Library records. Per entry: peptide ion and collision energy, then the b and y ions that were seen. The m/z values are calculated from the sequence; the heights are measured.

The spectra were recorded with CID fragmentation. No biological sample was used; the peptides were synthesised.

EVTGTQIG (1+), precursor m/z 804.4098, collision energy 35
317.1819 3.8 (y3)
418.2296 2.5 (y4)
475.2511 2.5 (y5)
488.2351 3.8 (b5)
576.2988 38.0 (y6)
616.2937 35.4 (b6)
729.3777 100.0 (b7)

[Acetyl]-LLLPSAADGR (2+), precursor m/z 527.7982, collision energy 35
175.1190 3.0 (y1)
269.1860 29.0 (b2)
337.1668 6.0 (y7++)
347.1674 2.0 (y3)
382.2700 42.0 (b3)
393.7089 7.0 (y8++)
418.2045 4.0 (y4)
450.2509 5.0 (y9++)
479.3228 1.0 (b4)
489.2416 2.0 (y5)
576.2736 2.0 (y6)
637.3920 2.0 (b6)
673.3264 100.0 (y7)
708.4291 2.0 (b7)
786.4105 4.0 (y8)
880.4775 3.0 (b9)

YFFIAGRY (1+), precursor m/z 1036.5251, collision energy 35
311.1390 5.0 (b2)
395.2037 1.0 (y3)
458.2074 13.0 (b3)
466.2408 1.0 (y4)
571.2915 2.0 (b4)
579.3250 1.0 (y5)
642.3286 3.0 (b5)
699.3501 1.0 (b6)
726.3933 3.0 (y6)
855.4512 25.0 (b7)
873.4617 100.0 (y7)

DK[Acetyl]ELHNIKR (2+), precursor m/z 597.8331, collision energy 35
175.1190 17.0 (y1)
264.6368 1.0 (b4++)
286.1397 22.0 (b2)
303.2139 18.0 (y2)
334.2036 3.0 (y5++)
390.1878 7.0 (b6++)
415.1823 44.0 (b3)
416.2980 29.0 (y3)
446.7298 11.0 (b7++)
455.2669 13.0 (y7++)
510.7773 11.0 (b8++)
528.2664 25.0 (b4)
530.3409 50.0 (y4)
540.3196 100.0 (y8++)
665.3253 22.0 (b5)
667.3998 61.0 (y5)
779.3682 10.0 (b6)
780.4839 43.0 (y6)
892.4523 28.0 (b7)
909.5265 26.0 (y7)
1020.5472 26.0 (b8)

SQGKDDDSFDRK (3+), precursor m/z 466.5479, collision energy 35
147.1128 2.0 (y1)
152.1106 3.0 (y2++)
201.1108 2.0 (b4++)
209.6241 1.0 (y3++)
216.0979 17.0 (b2)
273.1194 1.0 (b3)
283.1583 9.0 (y4++)
303.2139 26.0 (y2)
326.6743 72.0 (y5++)
373.6512 4.0 (b7++)
384.1878 36.0 (y6++)
401.2143 4.0 (b4)
417.1672 7.0 (b8++)
418.2408 21.0 (y3)
441.7012 15.0 (y7++)
490.7014 2.0 (b9++)
499.2147 10.0 (y8++)
516.2413 7.0 (b5)
548.2149 13.0 (b10++)
563.2622 4.0 (y9++)
565.3093 17.0 (y4)
591.7729 100.0 (y10++)
626.2654 10.0 (b11++)
631.2682 14.0 (b6)
652.3413 7.0 (y5)
655.8022 2.0 (y11++)
746.2952 20.0 (b7)
767.3682 2.0 (y6)
833.3271 4.0 (b8)
882.3952 2.0 (y7)
997.4221 2.0 (y8)
1095.4225 1.0 (b10)

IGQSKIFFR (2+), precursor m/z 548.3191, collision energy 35
171.1128 2.0 (b2)
175.1190 6.0 (y1)
299.1714 7.0 (b3)
322.1874 10.0 (y2)
355.7210 2.0 (y5++)
386.2034 5.0 (b4)
399.2371 6.0 (y6++)
463.2664 11.0 (y7++)
469.2558 40.0 (y3)
491.7771 100.0 (y8++)
514.2984 8.0 (b5)
582.3398 54.0 (y4)
627.3824 9.0 (b6)
710.4348 24.0 (y5)
774.4509 4.0 (b7)
797.4669 42.0 (y6)
921.5193 5.0 (b8)
925.5254 4.0 (y7)
982.5469 4.0 (y8)

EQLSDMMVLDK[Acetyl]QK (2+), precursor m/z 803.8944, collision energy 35
258.1085 4.0 (b2)
275.1714 2.0 (y2)
371.1925 3.0 (b3)
445.2769 19.0 (y3)
458.2245 2.0 (b4)
560.3038 90.0 (y4)
573.2515 4.0 (b5)
618.8018 2.0 (y10++)
666.8123 2.0 (b11++)
673.3879 100.0 (y5)
675.3438 8.0 (y11++)
704.2920 8.0 (b6)
739.3731 2.0 (y12++)
772.4564 66.0 (y6)
835.3325 11.0 (b7)
903.4968 47.0 (y7)
934.4009 23.0 (b8)
1034.5374 23.0 (y8)
1047.4850 25.0 (b9)
1149.5642 22.0 (y9)
1162.5118 11.0 (b10)
1236.5963 33.0 (y10)
1332.6174 5.0 (b11)
1349.6803 21.0 (y11)
1460.6760 7.0 (b12)

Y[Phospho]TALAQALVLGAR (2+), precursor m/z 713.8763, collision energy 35
246.1561 3.0 (y2)
303.1775 29.0 (y3)
314.7107 2.0 (y6++)
345.0846 5.0 (b2)
416.2616 97.0 (y4)
515.3300 49.0 (y5)
529.2058 25.0 (b4)
541.8376 4.0 (y11++)
600.2429 28.0 (b5)
628.4141 31.0 (y6)
699.4512 50.0 (y7)
728.3015 12.0 (b6)
799.3386 18.0 (b7)
827.5098 66.0 (y8)
898.5469 100.0 (y9)
912.4227 31.0 (b8)
1011.6309 81.0 (y10)
1082.6681 14.0 (y11)
1124.5752 39.0 (b10)
1181.5966 5.0 (b11)
1252.6337 10.0 (b12)

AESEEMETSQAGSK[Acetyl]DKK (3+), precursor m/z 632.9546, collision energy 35
201.0870 5.0 (b2)
275.2078 1.0 (y2)
417.1616 1.0 (b4)
495.7644 1.0 (y9++)
546.2042 2.0 (b5)
560.3402 23.0 (y4)
610.8095 6.0 (y11++)
676.3297 9.0 (y12++)
677.2447 1.0 (b6)
704.3937 1.0 (y6)
740.8510 8.0 (y13++)
805.3723 9.0 (y14++)
806.2873 3.0 (b7)
811.8279 5.0 (b15++)
848.8884 100.0 (y15++)
875.8754 1.0 (b16++)
913.4097 3.0 (y16++)

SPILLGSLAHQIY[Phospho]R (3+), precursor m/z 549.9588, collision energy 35
175.1190 2.0 (y1)
185.0921 5.0 (b2)
298.1761 15.0 (b3)
330.1493 1.0 (y4++)
398.6787 12.0 (y5++)
411.2602 21.0 (b4)
418.1486 3.0 (y2)
434.1973 7.0 (y6++)
490.7393 8.0 (y7++)
495.2926 5.0 (b10++)
524.3442 41.0 (b5)
531.2327 40.0 (y3)
534.2553 10.0 (y8++)
559.3218 2.0 (b11++)
562.7661 100.0 (y9++)
581.3657 4.0 (b6)
619.3081 93.0 (y10++)
659.2913 3.0 (y4)
668.3978 7.0 (b7)
675.8501 82.0 (y11++)
732.3922 50.0 (y12++)
737.3787 2.0 (b13++)
781.4818 4.0 (b8)
796.3502 3.0 (y5)